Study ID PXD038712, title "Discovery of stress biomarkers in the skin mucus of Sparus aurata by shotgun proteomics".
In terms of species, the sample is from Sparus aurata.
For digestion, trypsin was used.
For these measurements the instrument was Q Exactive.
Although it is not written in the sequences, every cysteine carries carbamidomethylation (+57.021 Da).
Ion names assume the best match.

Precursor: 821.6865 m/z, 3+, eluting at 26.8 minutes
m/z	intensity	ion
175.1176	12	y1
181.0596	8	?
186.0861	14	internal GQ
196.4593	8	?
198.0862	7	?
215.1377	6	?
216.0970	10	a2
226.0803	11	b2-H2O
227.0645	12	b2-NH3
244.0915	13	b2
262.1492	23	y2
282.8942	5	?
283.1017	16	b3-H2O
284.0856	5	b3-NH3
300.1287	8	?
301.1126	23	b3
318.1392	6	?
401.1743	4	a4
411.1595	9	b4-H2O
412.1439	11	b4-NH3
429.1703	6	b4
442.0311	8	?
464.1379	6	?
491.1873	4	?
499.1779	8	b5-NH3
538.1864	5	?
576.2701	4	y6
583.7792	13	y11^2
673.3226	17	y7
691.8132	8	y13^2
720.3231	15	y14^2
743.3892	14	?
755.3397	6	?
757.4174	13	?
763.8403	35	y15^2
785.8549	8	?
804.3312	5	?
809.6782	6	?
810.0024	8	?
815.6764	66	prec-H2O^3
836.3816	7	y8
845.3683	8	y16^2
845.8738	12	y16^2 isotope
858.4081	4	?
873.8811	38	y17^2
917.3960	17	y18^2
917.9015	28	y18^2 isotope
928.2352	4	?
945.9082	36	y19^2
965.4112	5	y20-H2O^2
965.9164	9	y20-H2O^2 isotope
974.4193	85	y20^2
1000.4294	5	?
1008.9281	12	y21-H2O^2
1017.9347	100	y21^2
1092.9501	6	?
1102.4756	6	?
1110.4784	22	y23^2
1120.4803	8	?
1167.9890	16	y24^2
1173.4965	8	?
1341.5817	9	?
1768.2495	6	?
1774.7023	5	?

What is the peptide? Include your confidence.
{"QDGQSGGSGYSGSESSRYPGGAESR": "confident, 99%"}

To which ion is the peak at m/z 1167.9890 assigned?
At m/z 1167.9890 the ion is y24^2, which denotes the last 24 residues (DGQSGGSGYSGSESSRYPGGAESR), charge 2+.

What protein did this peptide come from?
EWS RNA-binding protein 1b (ewsr1b, A0A671V4D0), residues 239 to 263.

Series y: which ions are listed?
y1, y2, y6, y7, y8, y11, y13, y14, y15, y16, y17, y18, y19, y20, y21, y23 and y24.